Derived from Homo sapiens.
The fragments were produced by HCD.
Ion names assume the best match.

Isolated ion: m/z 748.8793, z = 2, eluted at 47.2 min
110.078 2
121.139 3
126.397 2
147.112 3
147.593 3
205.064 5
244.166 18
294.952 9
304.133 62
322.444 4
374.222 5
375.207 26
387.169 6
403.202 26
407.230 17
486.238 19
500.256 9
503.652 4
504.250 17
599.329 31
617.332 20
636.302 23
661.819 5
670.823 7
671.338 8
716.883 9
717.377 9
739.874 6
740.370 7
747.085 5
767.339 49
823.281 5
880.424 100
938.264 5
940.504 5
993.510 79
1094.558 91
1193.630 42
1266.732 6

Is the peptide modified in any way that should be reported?
Yes; oxidation on M3.

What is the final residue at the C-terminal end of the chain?
Lysine, written K.

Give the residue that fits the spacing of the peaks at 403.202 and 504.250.
The match is threonine (T): gap 101.048, residue mass 101.048.

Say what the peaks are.
147.112 (y1), 244.166 (y2), 407.230 (y3), 636.302 (y5), 767.339 (y6), 880.424 (y7), 993.510 (y8), 1094.558 (y9), 1193.630 (y10), 304.133 (b3), 403.202 (b4), 504.250 (b5), 617.332 (b6), 486.238 (b5-H2O), 599.329 (b6-H2O), 375.207 (a4), 716.883 (precursor-CH4SO²⁺), 739.874 (precursor-H2O²⁺), 740.370 (precursor-NH3²⁺), 205.064 (int GM(+15.99))

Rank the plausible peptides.
#1 VGM(+15.99)VTIIMNDYPK	confident, 99%

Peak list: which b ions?
b3, b4, b5 and b6.

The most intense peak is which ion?
The signal at m/z 880.424 corresponds to y7, namely the last 7 residues (IMNDYPK), charge 1+.

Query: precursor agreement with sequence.
Expected m/z 748.8780; deviation +1.7 ppm.

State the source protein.
Signal peptidase complex catalytic subunit SEC11C (SEC11C, Q9BY50), residues 161 to 173.